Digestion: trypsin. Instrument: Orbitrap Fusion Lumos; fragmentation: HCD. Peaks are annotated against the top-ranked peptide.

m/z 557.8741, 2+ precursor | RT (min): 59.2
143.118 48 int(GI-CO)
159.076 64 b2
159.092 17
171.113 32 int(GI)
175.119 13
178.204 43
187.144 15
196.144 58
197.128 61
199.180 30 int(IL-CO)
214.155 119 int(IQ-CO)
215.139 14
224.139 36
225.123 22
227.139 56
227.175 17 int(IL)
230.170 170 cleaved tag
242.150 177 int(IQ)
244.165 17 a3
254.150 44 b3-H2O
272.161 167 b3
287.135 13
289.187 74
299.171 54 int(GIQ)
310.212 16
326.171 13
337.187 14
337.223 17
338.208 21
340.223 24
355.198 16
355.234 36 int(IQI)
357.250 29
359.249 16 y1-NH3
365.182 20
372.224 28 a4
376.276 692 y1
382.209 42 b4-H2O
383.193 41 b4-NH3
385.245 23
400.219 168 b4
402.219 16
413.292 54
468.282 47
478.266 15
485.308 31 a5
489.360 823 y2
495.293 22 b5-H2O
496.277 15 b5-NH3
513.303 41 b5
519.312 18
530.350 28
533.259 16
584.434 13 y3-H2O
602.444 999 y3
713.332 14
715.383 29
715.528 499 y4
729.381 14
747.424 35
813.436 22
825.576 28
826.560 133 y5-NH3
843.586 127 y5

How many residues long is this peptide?
8 residues long.

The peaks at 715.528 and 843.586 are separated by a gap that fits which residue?
Measured gap 128.058 versus residue mass 128.059: a match to glutamine (Q).

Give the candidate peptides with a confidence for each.
TGIQILLK[TMT6plex] (prob. 99%)

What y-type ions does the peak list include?
y1, y2, y3, y4 and y5.